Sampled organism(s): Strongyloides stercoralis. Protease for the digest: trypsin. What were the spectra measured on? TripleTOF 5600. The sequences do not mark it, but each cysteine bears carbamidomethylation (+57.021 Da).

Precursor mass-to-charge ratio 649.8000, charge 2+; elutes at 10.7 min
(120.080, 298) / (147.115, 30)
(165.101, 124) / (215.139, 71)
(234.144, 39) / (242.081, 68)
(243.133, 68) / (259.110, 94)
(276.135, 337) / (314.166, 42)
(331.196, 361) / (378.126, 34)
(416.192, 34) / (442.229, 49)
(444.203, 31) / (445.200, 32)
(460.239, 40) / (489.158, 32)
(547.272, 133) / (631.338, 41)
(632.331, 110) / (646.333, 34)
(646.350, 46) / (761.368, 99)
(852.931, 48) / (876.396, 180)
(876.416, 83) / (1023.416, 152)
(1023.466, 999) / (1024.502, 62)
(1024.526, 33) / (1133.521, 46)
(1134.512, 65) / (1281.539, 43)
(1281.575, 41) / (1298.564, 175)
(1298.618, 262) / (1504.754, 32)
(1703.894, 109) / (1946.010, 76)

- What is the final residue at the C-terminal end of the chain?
  It is lysine (K).

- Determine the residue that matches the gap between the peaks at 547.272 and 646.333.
  They sit 99.061 apart, and that matches valine (V) (residue mass 99.068).

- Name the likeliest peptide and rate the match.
  FQFDDVSEPSK
Confidence in the match: 99%
Could also be: -

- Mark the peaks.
  1023.466 y9, 331.196 y3, 276.135 b2, 120.080 imm(F), 876.396 y8, 547.272 y5, 761.368 y7, 259.110 b2-NH3, 1134.512 y10-NH3, 442.229 y4-H2O, 1133.521 y10-H2O, 314.166 y3-NH3, 460.239 y4, 234.144 y2, 646.333 y6, 147.115 y1

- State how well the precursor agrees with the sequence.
  The mass error is +2.2 ppm, as the calculated m/z is 649.7986.

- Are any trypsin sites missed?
  Missed sites: 0.